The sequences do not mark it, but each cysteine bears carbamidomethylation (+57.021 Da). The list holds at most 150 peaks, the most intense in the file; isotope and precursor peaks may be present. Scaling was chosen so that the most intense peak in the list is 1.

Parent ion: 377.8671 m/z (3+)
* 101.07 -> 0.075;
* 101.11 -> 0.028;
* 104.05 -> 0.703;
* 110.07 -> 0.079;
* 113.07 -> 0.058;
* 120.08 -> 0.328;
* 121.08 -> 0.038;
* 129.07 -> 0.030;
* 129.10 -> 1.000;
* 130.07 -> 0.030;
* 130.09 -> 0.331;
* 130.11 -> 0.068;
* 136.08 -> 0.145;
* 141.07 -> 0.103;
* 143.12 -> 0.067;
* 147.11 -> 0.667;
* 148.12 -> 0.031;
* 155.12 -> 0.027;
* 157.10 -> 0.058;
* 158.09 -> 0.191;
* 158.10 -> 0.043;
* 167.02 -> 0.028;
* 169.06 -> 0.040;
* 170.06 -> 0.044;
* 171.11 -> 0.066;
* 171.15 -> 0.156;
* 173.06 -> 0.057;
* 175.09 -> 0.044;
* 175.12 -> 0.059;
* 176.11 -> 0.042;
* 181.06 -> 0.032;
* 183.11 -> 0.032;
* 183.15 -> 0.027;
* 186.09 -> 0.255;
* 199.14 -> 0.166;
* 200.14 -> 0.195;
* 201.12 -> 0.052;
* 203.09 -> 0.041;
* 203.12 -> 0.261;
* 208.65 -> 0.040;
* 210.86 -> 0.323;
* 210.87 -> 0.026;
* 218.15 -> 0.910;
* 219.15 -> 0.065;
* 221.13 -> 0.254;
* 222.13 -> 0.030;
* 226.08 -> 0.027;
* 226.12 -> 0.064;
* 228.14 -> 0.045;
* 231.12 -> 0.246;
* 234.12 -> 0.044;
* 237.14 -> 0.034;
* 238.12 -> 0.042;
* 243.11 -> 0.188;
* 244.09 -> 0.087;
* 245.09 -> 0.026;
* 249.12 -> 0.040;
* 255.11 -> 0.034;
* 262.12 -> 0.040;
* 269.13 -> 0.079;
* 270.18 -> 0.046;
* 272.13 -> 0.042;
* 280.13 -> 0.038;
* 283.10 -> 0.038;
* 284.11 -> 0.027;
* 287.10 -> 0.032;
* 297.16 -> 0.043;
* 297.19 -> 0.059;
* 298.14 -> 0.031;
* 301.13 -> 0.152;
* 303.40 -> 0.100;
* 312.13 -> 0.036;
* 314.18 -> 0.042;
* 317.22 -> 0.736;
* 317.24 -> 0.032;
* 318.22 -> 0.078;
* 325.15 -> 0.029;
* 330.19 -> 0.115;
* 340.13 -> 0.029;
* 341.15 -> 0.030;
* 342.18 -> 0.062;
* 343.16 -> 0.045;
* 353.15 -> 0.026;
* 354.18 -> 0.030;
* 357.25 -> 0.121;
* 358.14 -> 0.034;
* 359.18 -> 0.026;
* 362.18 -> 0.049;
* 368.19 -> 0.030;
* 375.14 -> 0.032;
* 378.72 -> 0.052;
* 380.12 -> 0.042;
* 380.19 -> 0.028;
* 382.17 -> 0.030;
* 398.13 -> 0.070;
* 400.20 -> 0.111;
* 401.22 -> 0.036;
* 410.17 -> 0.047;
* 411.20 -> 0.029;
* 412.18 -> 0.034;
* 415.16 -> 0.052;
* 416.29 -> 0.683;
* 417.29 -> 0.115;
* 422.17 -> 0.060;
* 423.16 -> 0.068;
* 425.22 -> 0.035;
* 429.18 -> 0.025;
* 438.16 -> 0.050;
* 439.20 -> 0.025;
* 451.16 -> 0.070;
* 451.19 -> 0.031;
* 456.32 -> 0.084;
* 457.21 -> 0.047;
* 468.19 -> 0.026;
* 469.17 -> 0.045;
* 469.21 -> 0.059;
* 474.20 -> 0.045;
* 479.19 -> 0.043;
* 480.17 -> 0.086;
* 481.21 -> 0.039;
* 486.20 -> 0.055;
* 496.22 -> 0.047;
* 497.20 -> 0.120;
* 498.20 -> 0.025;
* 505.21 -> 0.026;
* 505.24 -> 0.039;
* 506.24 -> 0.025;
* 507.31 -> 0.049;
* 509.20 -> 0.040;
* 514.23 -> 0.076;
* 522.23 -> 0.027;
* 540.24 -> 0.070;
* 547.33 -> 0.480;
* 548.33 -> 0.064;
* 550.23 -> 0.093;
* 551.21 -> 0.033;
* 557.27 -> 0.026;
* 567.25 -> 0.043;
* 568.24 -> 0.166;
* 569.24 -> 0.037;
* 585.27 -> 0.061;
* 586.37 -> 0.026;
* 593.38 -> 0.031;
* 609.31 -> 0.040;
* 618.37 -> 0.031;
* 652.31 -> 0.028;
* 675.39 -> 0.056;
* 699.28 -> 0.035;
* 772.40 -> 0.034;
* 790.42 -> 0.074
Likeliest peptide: NAGVDGAMVVAK - 0.99
Mods: none | Molecular formula: C47H82N14O16S | Calculated monoisotopic mass: 1130.5754 Da | Precursor error: +3.6 ppm | Bond coverage: 10 of 11 | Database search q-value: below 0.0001 | Neutral mass: 1130.579 Da
Peak annotations: 147.11 = y1 +K; 218.15 = y2 +A; 317.22 = y3 +V; 416.29 = y4 +V; 208.65 = y4^2; 547.33 = y5 +M; 618.37 = y6 +A; 675.39 = y7 +G; 790.42 = y8 +D; 186.09 = b2 +NA; 243.11 = b3 +G; 342.18 = b4 +V; 457.21 = b5 +D; 514.23 = b6 +G; 585.27 = b7 +A; 129.10 = y1-H2O; 130.09 = y1-NH3; 200.14 = y2-H2O; 201.12 = y2-NH3; 772.40 = y8-H2O; 169.06 = b2-NH3; 226.08 = b3-NH3; 325.15 = b4-NH3; 439.20 = b5-H2O; 496.22 = b6-H2O; 497.20 = b6-NH3; 567.25 = b7-H2O; 568.24 = b7-NH3; 699.28 = b8-NH3; 158.09 = a2; 314.18 = a4; 557.27 = a7; 101.07 = int AG-CO; 129.07 = int AG; 143.12 = int VA-CO; 157.10 = int GV; 171.11 = int VA; 171.15 = int VV-CO; 173.06 = int DG; 175.09 = int AM-CO; 199.14 = int VV; 203.09 = int AM; 203.12 = int MV-CO; 228.14 = int AGV; 231.12 = int MV; 244.09 = int DGA; 270.18 = int VVA; 272.13 = int GVD; 330.19 = int MVV; 343.16 = int AGVD; 359.18 = int GAMV; 375.14 = int DGAM; 401.22 = int AMVV; 101.11 = imm. K; 104.05 = imm. M; 130.11 = y1-H2O M+1; 148.12 = y1 M+1; 219.15 = y2 M+1; 318.22 = y3 M+1; 417.29 = y4 M+1; 498.20 = b6-NH3 M+1; 548.33 = y5 M+1; 569.24 = b7-NH3 M+1

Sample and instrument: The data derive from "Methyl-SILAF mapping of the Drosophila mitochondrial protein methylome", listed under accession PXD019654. The sample material stems from Drosophila melanogaster. Cleaved with trypsin. Fragmented by HCD.